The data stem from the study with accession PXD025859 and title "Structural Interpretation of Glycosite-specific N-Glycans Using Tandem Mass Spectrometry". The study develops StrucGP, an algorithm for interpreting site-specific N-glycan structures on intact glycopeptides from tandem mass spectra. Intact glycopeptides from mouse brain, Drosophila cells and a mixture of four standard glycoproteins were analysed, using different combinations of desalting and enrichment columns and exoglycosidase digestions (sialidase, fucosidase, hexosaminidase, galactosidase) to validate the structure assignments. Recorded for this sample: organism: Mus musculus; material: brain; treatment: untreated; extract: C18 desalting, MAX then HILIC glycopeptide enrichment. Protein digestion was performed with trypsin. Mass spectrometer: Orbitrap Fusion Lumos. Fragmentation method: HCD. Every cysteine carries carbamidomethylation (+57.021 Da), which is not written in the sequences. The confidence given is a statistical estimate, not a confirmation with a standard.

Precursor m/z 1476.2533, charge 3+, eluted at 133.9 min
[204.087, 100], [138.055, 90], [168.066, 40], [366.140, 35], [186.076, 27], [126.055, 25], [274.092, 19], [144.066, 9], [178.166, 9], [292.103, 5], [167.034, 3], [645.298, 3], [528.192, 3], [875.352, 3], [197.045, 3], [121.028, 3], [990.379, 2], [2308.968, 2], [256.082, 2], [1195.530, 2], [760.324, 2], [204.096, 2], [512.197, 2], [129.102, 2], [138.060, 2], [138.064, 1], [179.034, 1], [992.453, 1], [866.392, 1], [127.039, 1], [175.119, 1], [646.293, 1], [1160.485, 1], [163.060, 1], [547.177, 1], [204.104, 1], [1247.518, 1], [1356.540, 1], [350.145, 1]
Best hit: unassigned
Precursor neutral mass: 4425.738 Da